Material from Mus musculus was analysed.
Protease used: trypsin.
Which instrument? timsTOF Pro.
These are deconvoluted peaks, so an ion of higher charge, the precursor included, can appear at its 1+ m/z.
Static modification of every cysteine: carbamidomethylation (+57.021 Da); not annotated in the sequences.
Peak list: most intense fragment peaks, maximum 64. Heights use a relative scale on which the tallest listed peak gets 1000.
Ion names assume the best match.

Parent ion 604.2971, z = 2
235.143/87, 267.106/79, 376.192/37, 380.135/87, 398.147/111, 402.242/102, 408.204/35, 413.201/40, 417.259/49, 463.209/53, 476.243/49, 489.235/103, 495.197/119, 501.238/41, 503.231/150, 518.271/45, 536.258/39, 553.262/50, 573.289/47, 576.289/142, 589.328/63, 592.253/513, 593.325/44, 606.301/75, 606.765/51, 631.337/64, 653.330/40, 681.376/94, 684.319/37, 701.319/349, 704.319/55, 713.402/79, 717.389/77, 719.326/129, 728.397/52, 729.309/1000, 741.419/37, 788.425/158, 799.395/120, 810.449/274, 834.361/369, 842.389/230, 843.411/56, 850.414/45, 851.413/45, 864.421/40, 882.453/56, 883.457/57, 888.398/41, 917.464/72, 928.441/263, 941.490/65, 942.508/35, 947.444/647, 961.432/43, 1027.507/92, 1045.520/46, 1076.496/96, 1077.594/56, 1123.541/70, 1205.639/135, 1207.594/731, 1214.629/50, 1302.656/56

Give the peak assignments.
y6 = 713.402; y7 +P = 810.449; y8 +M = 941.490; b2 +HE = 267.106; b3 +M = 398.147; b4 +P = 495.197; b5 +P = 592.253; b6 +H = 729.309; b7 +I = 842.389; b8^2 +Y = 503.231; b9 +A = 1076.496; b3-H2O = 380.135; a6 = 701.319; prec = 1207.594; internal MPPH = 463.209

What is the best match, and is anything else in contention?
HEMPPHIYAI (prob. 0.99)

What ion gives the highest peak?
The ion b6 accounts for m/z 729.309: the first 6 residues (HEMPPH), charge 1+.

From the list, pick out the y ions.
y6, y7 and y8.